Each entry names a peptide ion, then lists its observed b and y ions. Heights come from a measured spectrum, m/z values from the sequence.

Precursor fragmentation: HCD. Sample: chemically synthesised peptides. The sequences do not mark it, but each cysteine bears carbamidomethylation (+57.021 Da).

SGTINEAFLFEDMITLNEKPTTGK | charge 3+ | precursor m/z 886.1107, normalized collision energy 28
BEGIN PEAKS
204.134 <124> "y2"
246.108 <438> "b3"
359.193 <81> "b4"
503.282 <455> "y5"
544.801 <94> "y10^2+"
601.343 <123> "y11^2+"
631.377 <104> "y6"
724.377 <97> "y13^2+"
760.420 <95> "y7"
788.898 <233> "y14^2+"
820.384 <134> "b8"
862.432 <605> "y15^2+"
874.463 <315> "y8"
918.974 <626> "y16^2+"
987.547 <145> "y9"
992.508 <817> "y17^2+"
1028.027 <1000> "y18^2+"
1088.595 <495> "y10"
1092.548 <555> "y19^2+"
1149.570 <951> "y20^2+"
1201.679 <125> "y11"
END PEAKS

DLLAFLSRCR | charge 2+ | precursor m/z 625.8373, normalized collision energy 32
BEGIN PEAKS
175.119 <114> "y1"
229.118 <337> "b2"
335.150 <48> "y2"
342.202 <245> "b3"
346.187 <15> "y5^2+"
413.239 <148> "b4"
419.721 <60> "y6^2+"
455.240 <67> "y7^2+"
491.251 <12> "y3"
511.782 <111> "y8^2+"
560.308 <55> "b5"
568.324 <1000> "y9^2+"
578.283 <38> "y4"
673.392 <13> "b6"
691.367 <41> "y5"
838.435 <58> "y6"
909.472 <75> "y7"
916.525 <30> "b8"
1022.556 <18> "y8"
1076.556 <43> "b9"
END PEAKS

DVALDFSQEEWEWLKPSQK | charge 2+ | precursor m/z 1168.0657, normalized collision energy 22
BEGIN PEAKS
215.103 <36> "b2"
286.140 <137> "b3"
362.203 <23> "y3"
399.224 <54> "b4"
459.256 <1000> "y4"
514.251 <64> "b5"
587.351 <325> "y5"
661.319 <84> "b6"
700.435 <108> "y6"
748.351 <41> "b7"
837.910 <63> "y13^2+"
876.410 <39> "b8"
886.515 <205> "y7"
911.444 <295> "y14^2+"
968.957 <71> "y15^2+"
1005.452 <72> "b9"
1015.557 <108> "y8"
1025.500 <154> "y16^2+"
1061.018 <223> "y17^2+"
1095.013 <33> "b18^2+"
1110.552 <139> "y18^2+"
1134.495 <129> "b10"
1201.636 <141> "y9"
1320.574 <90> "b11"
1330.679 <81> "y10"
1449.617 <133> "b12"
1459.722 <69> "y11"
1587.780 <68> "y12"
1635.696 <103> "b13"
1674.812 <104> "y13"
1748.780 <169> "b14"
1821.881 <46> "y14"
1876.875 <48> "b15"
1936.908 <39> "y15"
END PEAKS